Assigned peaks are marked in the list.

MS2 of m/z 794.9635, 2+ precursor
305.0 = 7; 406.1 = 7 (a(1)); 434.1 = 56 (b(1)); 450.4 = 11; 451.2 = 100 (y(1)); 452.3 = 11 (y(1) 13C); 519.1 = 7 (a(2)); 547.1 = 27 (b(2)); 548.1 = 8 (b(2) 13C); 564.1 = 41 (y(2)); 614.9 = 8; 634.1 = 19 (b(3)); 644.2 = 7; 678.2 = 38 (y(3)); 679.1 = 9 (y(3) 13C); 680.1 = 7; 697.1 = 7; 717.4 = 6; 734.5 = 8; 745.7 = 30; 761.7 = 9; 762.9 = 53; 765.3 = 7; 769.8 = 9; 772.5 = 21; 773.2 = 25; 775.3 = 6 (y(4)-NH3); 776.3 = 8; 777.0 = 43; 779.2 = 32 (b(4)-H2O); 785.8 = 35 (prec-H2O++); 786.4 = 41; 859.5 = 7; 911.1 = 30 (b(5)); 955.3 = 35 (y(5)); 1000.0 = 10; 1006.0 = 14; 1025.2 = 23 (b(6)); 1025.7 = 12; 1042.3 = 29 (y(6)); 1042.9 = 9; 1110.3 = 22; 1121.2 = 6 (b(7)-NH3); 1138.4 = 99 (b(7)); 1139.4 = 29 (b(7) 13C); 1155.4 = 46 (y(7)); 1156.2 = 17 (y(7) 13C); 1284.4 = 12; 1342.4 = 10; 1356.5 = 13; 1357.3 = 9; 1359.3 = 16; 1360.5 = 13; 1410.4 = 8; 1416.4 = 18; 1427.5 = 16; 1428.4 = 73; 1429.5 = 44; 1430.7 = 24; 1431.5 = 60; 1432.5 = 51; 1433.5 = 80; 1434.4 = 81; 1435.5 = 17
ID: (+304.21)-ELSYNNIK(+304.21)
Estimated probability: 0.95
Also possible: n/a
Mods: a TMTpro tag on the N-terminus and a TMTpro tag on K8
Formula: C59[13C]14H119N13[15N]4O21
Mass error: +0.4 ppm
Bonds covered: 6 of 7
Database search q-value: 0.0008
Residues whose order the peaks leave open: Y4-N5

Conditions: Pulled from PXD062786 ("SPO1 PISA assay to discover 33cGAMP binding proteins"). The sample was sourced from Bacillus phage SPO1. Sample details: material: phage-infected cell lysate; extract: soluble protein after heat treatment (PISA); multiplexed conditions: buffer control, 3′3′-cGAMP 200 µM, 3′3′-cGG 200 µM; heat gradient 48–58 °C. Protease: trypsin. For these measurements the instrument was Orbitrap Eclipse and fragmentation was done by CID. Low-resolution MS/MS; allow 0.5 m/z on fragment masses.